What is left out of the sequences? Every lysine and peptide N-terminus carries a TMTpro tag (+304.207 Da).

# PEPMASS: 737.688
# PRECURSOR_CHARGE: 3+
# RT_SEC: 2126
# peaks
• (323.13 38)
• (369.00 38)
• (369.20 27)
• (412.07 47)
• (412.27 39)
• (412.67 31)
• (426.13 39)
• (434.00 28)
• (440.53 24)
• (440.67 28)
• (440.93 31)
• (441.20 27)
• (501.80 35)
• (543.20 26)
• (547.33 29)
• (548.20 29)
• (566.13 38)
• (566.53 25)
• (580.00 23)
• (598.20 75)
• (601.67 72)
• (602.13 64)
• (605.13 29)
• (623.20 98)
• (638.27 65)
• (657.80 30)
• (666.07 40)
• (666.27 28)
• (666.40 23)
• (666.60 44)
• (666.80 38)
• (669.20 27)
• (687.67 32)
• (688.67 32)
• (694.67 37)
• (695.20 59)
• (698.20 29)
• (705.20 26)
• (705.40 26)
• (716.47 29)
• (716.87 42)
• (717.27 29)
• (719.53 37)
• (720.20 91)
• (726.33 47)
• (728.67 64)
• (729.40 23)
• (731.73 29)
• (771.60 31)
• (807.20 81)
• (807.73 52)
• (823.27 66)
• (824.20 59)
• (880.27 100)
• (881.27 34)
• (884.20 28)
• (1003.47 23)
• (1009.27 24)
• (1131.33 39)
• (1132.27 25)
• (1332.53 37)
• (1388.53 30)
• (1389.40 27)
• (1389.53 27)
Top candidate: ELGPDGEEAEGPGAGDGPPR 99%
Calculated monoisotopic mass: 2210.0412 Da
Intensity explained: 41%
Backbone bonds with an ion: 13 of 19
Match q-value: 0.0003
Protein: Negative elongation factor E (NELFE, P18615)
Protein positions: 145-164
Organism: Homo sapiens
Precursor neutral mass: 2210.042 Da
Explained peaks:
y3	369.00
y9++	412.07
y4	426.13
b1	434.00
y10++	440.93
b2	547.33
y6	598.20
y13++	605.13
b10++	666.60
y7	669.20
b11++	695.20
y15++	698.20
y8	726.33
precursor-H2O+++	731.73
b13++	771.60
b14++	807.20
y9	823.27
y10	880.27
y10 iso1	881.27
b16-H2O++	884.20
y11	1009.27
b8	1131.33
b8 iso1	1132.27
b11	1388.53
b11 iso1	1389.40

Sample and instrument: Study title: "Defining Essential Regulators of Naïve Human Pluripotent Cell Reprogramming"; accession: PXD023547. The sample comes from Homo sapiens. Recorded for this sample: material: pluripotent stem cell chromatin; extract: anti-PCGF3+5 chromatin immunoprecipitation (RIME). Proteins were subjected to digestion with trypsin. Fragmentation: CID; instrument: Orbitrap Fusion Lumos. Low-resolution MS/MS; allow 0.5 m/z on fragment masses.